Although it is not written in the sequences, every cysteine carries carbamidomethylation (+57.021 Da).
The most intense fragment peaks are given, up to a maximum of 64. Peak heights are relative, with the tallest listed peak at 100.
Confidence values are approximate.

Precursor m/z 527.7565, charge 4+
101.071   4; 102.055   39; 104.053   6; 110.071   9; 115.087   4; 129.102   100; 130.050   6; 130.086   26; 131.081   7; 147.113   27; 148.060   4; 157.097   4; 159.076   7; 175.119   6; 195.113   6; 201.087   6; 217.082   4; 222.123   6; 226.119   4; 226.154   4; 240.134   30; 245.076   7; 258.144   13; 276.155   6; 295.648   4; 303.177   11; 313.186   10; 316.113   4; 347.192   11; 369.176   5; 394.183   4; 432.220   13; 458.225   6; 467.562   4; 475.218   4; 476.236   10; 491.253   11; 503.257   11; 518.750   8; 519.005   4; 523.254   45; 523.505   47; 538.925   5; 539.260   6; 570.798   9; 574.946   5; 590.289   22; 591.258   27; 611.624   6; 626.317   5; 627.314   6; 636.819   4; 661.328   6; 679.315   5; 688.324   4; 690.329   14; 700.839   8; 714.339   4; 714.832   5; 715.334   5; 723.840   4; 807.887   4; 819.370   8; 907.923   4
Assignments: 147.113 (y1 +K) | 276.155 (y2 +E) | 347.192 (y3 +A) | 476.236 (y4 +E) | 591.258 (y5 +D) | 690.329 (y6 +V) | 819.370 (y7 +E) | 258.144 (b2 +EK) | 611.624 (b15³⁺) | 129.102 (y1-H2O) | 130.086 (y1-NH3) | 458.225 (y4-H2O) | 240.134 (b2-H2O) | 369.176 (b3-H2O) | 313.186 (b5-H2O²⁺) | 570.798 (b9-H2O²⁺) | 700.839 (b11-H2O²⁺) | 807.887 (b13-H2O²⁺) | 907.923 (b15-H2O²⁺) | 102.055 (a1) | 523.254 (prec-H2O⁴⁺) | 523.505 (prec-NH3⁴⁺) | 201.087 (internal EA) | 217.082 (internal DE-CO) | 245.076 (internal DE) | 316.113 (internal DEA) | 104.053 (immonium M)
Candidate sequences: {"EKEKKEEEKMEVDEAEK": 0.99}
Molecular formula: C87H146N22O36S
Precursor error: -1.0 ppm
Intensity explained: 68%
Backbone bonds with an ion: 8 of 16
Protein's organism: Homo sapiens
Observed mass: 2106.997 Da
Order taken from the database: E1-K2, E3-M10

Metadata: The analysed material came from Homo sapiens. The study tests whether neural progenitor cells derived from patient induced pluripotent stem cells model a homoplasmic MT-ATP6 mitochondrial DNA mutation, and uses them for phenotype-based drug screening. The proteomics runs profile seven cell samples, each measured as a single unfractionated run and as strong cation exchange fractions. Experimental condition: method: strong cation exchange fractionation; extract: strong cation exchange peptide fraction; fraction: SCX fraction 5. The proteins had been digested by trypsin. Fragmentation technique: HCD.